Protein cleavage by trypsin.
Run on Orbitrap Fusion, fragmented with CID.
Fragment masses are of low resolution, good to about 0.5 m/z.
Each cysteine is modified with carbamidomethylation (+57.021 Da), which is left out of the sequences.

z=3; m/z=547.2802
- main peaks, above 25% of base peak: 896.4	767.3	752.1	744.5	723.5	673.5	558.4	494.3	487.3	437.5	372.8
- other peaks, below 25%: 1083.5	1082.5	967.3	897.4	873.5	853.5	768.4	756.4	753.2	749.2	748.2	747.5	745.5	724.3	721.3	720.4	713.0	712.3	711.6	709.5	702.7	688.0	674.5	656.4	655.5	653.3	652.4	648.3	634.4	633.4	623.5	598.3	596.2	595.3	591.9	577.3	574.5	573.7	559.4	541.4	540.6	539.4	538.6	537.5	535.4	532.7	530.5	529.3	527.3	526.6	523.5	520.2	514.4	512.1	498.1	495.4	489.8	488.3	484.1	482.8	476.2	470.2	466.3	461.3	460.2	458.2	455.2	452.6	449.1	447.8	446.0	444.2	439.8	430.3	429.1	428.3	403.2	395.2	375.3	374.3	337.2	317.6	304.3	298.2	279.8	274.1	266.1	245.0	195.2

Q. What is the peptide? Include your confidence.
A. HGAEVTGDEADALRAK
Estimated confidence: 99%
Next best: none found

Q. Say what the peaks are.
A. 374.3 is y3, 487.3 is y4, 558.4 is y5, 279.8 is y5 2+, 673.5 is y6, 744.5 is y7, 372.8 is y7 2+, 873.5 is y8, 437.5 is y8 2+, 523.5 is y10 2+, 623.5 is y12 2+, 688.0 is y13 2+, 723.5 is y14 2+, 752.1 is y15 2+, 195.2 is b2, 266.1 is b3, 395.2 is b4, 494.3 is b5, 595.3 is b6, 298.2 is b6 2+, 652.4 is b7, 767.3 is b8, 896.4 is b9, 967.3 is b10, 1082.5 is b11, 747.5 is b15 2+, 655.5 is y6-H2O, 428.3 is y8-H2O 2+, 439.8 is b9-H2O 2+, 532.7 is b11-H2O 2+, 577.3 is b6-H2O or b12 2+, 488.3 is y4 13C, 495.4 is b5 13C, 559.4 is y5 13C, 596.2 is b6 13C, 653.3 is b7 13C, 674.5 is y6 13C, 745.5 is y7 13C, 768.4 is b8 13C, 897.4 is b9 13C

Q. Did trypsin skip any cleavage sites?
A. 1 in total, after R14.